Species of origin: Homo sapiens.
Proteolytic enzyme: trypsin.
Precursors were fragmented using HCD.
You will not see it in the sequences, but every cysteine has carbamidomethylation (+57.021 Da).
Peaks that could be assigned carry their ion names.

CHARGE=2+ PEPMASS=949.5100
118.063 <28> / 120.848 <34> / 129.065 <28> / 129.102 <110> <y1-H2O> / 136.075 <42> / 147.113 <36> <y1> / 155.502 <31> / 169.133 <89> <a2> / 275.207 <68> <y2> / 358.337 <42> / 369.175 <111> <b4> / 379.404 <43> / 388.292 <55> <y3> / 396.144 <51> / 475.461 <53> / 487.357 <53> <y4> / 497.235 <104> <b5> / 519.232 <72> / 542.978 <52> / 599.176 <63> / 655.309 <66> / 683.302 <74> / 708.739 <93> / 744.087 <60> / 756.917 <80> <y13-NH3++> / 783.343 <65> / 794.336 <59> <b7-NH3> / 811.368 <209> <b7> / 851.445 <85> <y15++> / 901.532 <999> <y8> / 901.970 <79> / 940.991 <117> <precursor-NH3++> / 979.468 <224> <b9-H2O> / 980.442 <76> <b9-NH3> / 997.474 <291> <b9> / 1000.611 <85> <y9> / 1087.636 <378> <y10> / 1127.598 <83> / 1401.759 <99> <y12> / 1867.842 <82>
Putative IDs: {"PVGDQWQSVPESTVLKK": "90%"}
Molecular formula: C85H136N22O27; Error: +5.8 ppm; Bond coverage: 10 of 16; Organism: Homo sapiens; Observed mass: 1897.005 Da; Order taken from the database: P1-V2, G3-D4, W6-Q7, P10-T13